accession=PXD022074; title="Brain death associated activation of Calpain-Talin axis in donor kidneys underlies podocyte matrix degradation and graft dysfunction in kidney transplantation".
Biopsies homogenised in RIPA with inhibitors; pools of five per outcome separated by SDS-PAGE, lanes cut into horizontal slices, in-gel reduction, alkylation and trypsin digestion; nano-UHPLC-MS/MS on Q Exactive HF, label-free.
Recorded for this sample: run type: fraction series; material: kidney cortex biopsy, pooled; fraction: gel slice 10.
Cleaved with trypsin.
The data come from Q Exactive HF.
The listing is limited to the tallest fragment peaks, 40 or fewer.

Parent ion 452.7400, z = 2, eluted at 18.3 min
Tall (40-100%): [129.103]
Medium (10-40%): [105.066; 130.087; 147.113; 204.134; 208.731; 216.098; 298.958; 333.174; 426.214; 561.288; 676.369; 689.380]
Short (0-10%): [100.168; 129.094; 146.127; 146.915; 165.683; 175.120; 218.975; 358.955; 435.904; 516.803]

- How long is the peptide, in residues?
  A total of 8 residues.

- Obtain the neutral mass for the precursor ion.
  Multiplying (m/z − 1.00728) by 2 gives a neutral mass of 903.465 Da.

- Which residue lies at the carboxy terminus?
  Lysine, i.e. K.

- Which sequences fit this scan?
  SQKDIEGK
How sure: firm, 99%

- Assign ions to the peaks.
  147.113,y1
204.134,y2
333.174,y3
561.288,y5
689.380,y6
216.098,b2
129.103,y1-18
130.087,y1-17